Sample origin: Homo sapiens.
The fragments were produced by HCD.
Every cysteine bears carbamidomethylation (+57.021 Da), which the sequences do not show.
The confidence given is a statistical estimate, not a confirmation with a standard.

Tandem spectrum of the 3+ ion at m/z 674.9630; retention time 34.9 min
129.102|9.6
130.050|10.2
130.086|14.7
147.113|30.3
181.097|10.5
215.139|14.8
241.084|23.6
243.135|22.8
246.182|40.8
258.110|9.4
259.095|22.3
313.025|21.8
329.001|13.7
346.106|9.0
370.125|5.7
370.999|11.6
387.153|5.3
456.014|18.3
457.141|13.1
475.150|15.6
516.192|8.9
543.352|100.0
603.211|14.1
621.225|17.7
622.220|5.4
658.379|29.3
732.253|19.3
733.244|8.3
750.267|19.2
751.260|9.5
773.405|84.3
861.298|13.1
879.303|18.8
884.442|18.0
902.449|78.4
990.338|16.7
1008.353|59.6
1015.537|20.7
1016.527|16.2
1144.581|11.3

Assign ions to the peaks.
| m/z | ion |
|---|---|
| 147.113 | y1+ +K |
| 246.182 | y2+ +V |
| 543.352 | y5+ +PTV |
| 658.379 | y6+ +D |
| 773.405 | y7+ +D |
| 902.449 | y8+ +E |
| 1015.537 | y9+ +L |
| 1144.581 | y10+ +E |
| 621.225 | b5+ |
| 750.267 | b6+ +E |
| 879.303 | b7+ +E |
| 1008.353 | b8+ +E |
| 129.102 | y1-H2O+ |
| 130.086 | y1-NH3+ |
| 215.139 | y4-NH3++ |
| 884.442 | y8-H2O+ |
| 346.106 | b3-H2O+ |
| 475.150 | b4-H2O+ |
| 603.211 | b5-H2O+ |
| 732.253 | b6-H2O+ |
| 733.244 | b6-NH3+ |
| 861.298 | b7-H2O+ |
| 990.338 | b8-H2O+ |
| 241.084 | internal EE-H2O |
| 243.135 | internal EL |
| 258.110 | internal EQ |
| 259.095 | internal EE |
| 387.153 | internal EQE |
| 516.192 | internal EQEE |

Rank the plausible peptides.
EM(+15.99)SEQEEELEDDPTVVK
Assignment confidence: 0.99

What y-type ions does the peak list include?
y1, y2, y5, y6, y7, y8, y9 and y10.

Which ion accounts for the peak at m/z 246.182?
m/z: 246.182 | Ion: y2+ | Description: the last 2 residues (VK), charge 1+

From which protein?
Mitochondrial transcription rescue factor 1 (MTRES1, Q9P0P8), residues 114 to 130.

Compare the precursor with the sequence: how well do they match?
Since the calculated m/z is 674.9614, the error works out to +2.4 ppm.